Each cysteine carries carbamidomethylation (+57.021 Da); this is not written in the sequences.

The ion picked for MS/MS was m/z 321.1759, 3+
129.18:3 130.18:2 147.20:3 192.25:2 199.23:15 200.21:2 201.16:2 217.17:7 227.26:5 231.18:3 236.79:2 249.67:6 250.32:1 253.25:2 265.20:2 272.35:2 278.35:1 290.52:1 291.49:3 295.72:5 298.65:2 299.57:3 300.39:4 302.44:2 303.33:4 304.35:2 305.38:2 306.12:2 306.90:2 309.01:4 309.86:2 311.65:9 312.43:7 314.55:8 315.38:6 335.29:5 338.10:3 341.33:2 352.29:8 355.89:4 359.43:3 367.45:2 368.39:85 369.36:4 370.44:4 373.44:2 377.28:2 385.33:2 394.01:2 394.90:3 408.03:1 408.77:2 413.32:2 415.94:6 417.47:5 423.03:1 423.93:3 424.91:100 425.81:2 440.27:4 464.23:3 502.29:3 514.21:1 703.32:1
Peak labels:
147.20 → y1 +K
335.29 → y3 +GM
464.23 → y4 +E
368.39 → y6++ +RD
424.91 → y7++ +I
227.26 → b2 +LI
199.23 → a2
Peptide: LIRDEGMK
Confidence: very high
PTMs: none
Molecular formula: C40H72N12O13S
Theoretical neutral mass: 960.5063 Da
Precursor error: -0.4 ppm
Explained intensity: 55%
Precursor neutral mass: 960.506 Da

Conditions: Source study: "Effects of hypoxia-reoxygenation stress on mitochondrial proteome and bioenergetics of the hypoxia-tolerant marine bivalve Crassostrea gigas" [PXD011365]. Taxonomy: Magallana gigas. Sample details: material: gill mitochondria; extract: phosphoprotein-enriched mitochondrial proteins. The proteins underwent trypsin digestion. Fragment tolerance: 0.5 m/z.